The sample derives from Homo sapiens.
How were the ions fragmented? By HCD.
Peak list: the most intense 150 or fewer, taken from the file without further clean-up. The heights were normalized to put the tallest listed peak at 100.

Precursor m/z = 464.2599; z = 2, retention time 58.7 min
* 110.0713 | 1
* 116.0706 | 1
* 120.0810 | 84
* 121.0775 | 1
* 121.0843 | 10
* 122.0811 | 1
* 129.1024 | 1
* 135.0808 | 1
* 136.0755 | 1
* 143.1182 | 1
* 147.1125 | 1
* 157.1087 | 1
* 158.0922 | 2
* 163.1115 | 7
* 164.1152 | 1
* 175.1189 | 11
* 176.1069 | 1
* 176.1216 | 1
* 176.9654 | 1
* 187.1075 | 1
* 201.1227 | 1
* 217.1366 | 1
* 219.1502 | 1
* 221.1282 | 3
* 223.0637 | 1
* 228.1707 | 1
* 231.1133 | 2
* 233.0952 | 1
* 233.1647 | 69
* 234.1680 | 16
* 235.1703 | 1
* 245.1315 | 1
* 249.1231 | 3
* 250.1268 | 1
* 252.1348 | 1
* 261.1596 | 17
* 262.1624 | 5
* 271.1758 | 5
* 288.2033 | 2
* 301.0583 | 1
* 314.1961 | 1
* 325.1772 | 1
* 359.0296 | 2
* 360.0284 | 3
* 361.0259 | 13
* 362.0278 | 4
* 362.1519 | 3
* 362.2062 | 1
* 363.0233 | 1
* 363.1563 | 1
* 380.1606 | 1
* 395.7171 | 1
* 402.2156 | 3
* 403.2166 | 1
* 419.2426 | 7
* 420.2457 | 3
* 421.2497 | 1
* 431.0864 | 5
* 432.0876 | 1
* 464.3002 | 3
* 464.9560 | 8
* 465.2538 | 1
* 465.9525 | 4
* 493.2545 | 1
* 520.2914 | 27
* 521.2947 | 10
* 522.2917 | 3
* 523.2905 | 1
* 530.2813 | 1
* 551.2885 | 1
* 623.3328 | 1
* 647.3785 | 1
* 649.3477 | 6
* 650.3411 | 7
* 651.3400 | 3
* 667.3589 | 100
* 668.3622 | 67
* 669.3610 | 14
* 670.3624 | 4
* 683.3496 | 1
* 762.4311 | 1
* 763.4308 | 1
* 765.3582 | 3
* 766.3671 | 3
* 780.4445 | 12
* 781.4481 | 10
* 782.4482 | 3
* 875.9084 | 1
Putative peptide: FLFTMLR 0.99
Molecular formula: C45H70N10O9S | Theoretical neutral mass: 926.5048 Da | Bond coverage: 6 of 6 | From protein: Coatomer subunit gamma-1 (COPG1, Q9Y678) | Taxon: Homo sapiens | Observed mass: 926.505 Da
What each peak is: 120.0810 imm(F), 121.0843 imm(F)+i, 157.1087 y1-18, 158.0922 y1-17, 175.1189 y1, 176.1216 y1+i, 217.1366 int(ML-28), 221.1282 int(FT-28), 231.1133 int(FT-18), 233.0952 int(TM), 233.1647 a2, 234.1680 a2+i, 235.1703 a2+2i, 245.1315 int(ML), 249.1231 int(FT), 250.1268 int(FT)+i, 252.1348 y4-17^2, 261.1596 b2, 262.1624 b2+i, 271.1758 y2-17, 288.2033 y2, 325.1772 y5-18^2, 362.1519 int(FTM-18), 362.2062 int(LFT), 363.1563 int(FTM-18)+i, 380.1606 int(FTM), 402.2156 y3-17, 403.2166 y3-17+i, 419.2426 y3, 420.2457 y3+i, 421.2497 y3+2i, 520.2914 y4, 521.2947 y4+i, 649.3477 y5-18, 667.3589 y5, 668.3622 y5+i, 669.3610 y5+2i, 670.3624 y5+3i, 762.4311 y6-18, 763.4308 y6-18+i, 780.4445 y6, 781.4481 y6+i, 782.4482 y6+2i